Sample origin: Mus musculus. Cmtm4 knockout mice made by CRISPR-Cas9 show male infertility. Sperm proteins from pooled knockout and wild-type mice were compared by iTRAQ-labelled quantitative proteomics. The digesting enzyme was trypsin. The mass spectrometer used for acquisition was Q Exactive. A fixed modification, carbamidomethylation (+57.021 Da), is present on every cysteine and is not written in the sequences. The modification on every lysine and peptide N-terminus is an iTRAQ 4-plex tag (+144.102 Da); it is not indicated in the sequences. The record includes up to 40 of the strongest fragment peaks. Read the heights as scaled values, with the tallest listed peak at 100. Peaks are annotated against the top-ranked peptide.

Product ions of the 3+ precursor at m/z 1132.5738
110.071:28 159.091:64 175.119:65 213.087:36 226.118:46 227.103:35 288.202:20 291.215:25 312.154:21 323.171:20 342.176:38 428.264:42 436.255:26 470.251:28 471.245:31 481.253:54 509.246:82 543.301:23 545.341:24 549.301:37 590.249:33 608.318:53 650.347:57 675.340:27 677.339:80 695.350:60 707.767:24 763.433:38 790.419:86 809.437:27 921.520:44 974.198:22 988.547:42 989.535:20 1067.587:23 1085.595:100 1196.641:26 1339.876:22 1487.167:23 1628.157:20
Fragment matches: 1085.595 -> y8, 790.419 -> b6-H2O, 509.246 -> b3, 677.339 -> b5-H2O, 159.091 -> W immonium, 695.350 -> b5, 650.347 -> y4, 481.253 -> a3, 608.318 -> b4, 226.118 -> PQ internal, 921.520 -> b7, 988.547 -> y7, 763.433 -> y5, 549.301 -> y3, 213.087 -> PD internal, 227.103 -> PE internal, 590.249 -> PDVYD internal, 436.255 -> PPQI internal, 291.215 -> y1, 543.301 -> y8++, 1067.587 -> y8-H2O, 312.154 -> PDV internal, 323.171 -> PPQ internal
Interpretation: SNYVSLLPDVYDWPESSLTPPQITEEK
Certainty: very likely, 90%
PTMs: only the fixed ones
Theoretical neutral mass: 3394.7064 Da
Error: -2.0 ppm
Precursor neutral mass: 3394.700 Da
Order not shown by the fragments: S1-Y3, P8-T19, P21-Q22